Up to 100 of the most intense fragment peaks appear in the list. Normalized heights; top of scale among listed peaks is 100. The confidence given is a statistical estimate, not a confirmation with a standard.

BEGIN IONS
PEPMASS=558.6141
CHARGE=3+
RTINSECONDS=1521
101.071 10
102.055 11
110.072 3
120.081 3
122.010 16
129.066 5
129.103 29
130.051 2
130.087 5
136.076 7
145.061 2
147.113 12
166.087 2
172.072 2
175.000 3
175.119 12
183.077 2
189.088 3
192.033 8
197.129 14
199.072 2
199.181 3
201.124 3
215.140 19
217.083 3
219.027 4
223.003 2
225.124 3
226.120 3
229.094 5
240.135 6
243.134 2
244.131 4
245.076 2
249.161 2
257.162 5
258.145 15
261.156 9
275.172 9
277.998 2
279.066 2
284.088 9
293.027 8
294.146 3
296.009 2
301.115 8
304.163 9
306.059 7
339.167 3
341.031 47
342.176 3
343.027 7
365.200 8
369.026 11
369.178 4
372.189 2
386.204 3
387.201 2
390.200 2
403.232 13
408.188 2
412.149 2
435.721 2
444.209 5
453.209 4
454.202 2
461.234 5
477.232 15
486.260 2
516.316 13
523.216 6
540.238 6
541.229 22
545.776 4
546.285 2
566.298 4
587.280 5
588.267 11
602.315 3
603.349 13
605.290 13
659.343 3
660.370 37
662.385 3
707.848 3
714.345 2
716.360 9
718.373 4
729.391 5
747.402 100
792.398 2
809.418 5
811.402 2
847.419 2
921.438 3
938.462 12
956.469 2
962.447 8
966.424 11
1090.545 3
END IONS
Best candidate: EINNLKDEIQSENK
Conf.: 99%
Next best: none in contention
Chemical formula: C69H116N20O28
Calculated mass: 1672.8268 Da
Precursor mass error: -3.8 ppm
Matched intensity: 30%
Bonds covered: 12 of 13
Protein: Golgi to ER traffic protein 1 (GET1, P53192)
Protein positions: 81-94
Taxon: Saccharomyces cerevisiae
Measured neutral mass: 1672.820 Da
Fragment assignments: 147.113 (y1), 261.156 (y2), 390.200 (y3), 477.232 (y4), 605.290 (y5), 718.373 (y6), 847.419 (y7), 962.447 (y8), 1090.545 (y9), 545.776 (y9 2+), 602.315 (y10 2+), 659.343 (y11 2+), 716.360 (y12 2+), 243.134 (b2), 956.469 (b8), 129.103 (y1-H2O), 130.087 (y1-NH3), 244.131 (y2-NH3), 372.189 (y3-H2O), 587.280 (y5-H2O), 588.267 (y5-NH3), 294.146 (y5-H2O 2+), 707.848 (y12-NH3 2+), 225.124 (b2-H2O), 339.167 (b3-H2O), 453.209 (b4-H2O), 566.298 (b5-H2O), 809.418 (b7-H2O), 938.462 (b8-H2O), 102.055 (a1), 215.140 (a2), 342.176 (int. INN), 486.260 (int. LKDE), 101.071 (imm Q)

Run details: The sample was obtained from Saccharomyces cerevisiae. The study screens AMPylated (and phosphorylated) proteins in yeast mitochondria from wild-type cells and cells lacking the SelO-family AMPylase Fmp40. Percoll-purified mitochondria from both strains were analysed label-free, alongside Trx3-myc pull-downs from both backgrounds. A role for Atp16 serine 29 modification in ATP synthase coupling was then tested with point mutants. The sample: material: mitochondria; method: Orbitrap Exploris 480, DDA positive mode. Digest: trypsin.